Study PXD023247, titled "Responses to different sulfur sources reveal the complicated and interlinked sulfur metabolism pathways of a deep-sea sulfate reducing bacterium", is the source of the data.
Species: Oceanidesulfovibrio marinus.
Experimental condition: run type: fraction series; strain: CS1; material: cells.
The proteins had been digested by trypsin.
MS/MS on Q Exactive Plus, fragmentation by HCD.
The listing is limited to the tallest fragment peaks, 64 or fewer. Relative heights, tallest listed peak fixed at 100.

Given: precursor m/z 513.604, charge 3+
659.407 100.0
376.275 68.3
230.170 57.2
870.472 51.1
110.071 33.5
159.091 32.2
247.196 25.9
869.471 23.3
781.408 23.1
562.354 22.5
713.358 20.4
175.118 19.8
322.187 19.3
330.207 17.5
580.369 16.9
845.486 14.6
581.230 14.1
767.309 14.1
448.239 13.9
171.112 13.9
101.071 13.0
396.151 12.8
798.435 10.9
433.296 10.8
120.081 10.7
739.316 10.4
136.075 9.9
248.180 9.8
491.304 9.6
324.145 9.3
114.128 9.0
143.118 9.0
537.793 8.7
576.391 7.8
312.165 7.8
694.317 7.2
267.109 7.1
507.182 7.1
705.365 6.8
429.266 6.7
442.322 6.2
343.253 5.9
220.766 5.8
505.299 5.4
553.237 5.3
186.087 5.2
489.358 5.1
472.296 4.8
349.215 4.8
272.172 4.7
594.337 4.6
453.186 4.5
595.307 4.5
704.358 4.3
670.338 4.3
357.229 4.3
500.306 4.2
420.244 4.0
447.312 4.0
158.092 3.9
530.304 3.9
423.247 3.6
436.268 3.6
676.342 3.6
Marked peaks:
376.275 y_1
562.354 y_2
659.407 y_3
330.207 y_3^2+
845.486 y_4
423.247 y_4^2+
713.358 y_9^2+
171.112 b_2
694.317 b_6
704.358 y_9-H2O^2+
143.118 a_2
396.151 internal-EEH
453.186 internal-EHW
101.071 imm. Q
110.071 imm. H
159.091 imm. W
230.170 tag ion
Best match: LGQEEHWPWK[+229.1629] (99%)
Elemental formula: C70[13C]4H104N17[15N]O18; Calculated mass: 1537.7881 Da; Backbone bonds with an ion: 6 of 9; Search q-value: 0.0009; Order not fixed by the main ion series: Q3-H6